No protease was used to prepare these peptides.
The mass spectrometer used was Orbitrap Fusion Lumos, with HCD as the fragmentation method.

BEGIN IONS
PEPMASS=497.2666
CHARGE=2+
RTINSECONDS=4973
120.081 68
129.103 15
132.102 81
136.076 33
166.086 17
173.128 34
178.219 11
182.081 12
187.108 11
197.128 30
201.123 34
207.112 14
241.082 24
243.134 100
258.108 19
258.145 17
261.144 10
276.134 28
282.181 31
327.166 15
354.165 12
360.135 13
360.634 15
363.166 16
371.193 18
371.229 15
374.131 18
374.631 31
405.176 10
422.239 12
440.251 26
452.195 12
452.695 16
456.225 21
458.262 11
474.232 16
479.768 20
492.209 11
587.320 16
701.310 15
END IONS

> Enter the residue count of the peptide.
Residue count: 9.

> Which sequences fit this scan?
  ISVASFQEL, 99%

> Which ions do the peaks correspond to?
243.13 is y2-18, 132.10 is y1, 120.08 is immonium F, 201.12 is b2, 173.13 is a2, 282.18 is b3-18, 276.13 is internal-FQ, 440.25 is b5-18, 258.11 is internal-QE, 371.19 is y3-18, 258.15 is internal-SVA, 363.17 is internal-SFQ, 587.32 is b6-18, 371.23 is b4, 187.11 is internal-SV, 458.26 is b5, 492.21 is internal-SFQE, 261.14 is y2, 405.18 is internal-FQE

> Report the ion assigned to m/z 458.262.
Ion: b5. m/z: 458.262. Corresponds to the first 5 residues (ISVAS), charge 1+.

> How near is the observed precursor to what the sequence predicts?
The calculated m/z comes out at 497.2662, for an error of +0.8 ppm.

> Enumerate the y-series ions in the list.
y1 and y2.

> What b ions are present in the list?
b2, b4 and b5.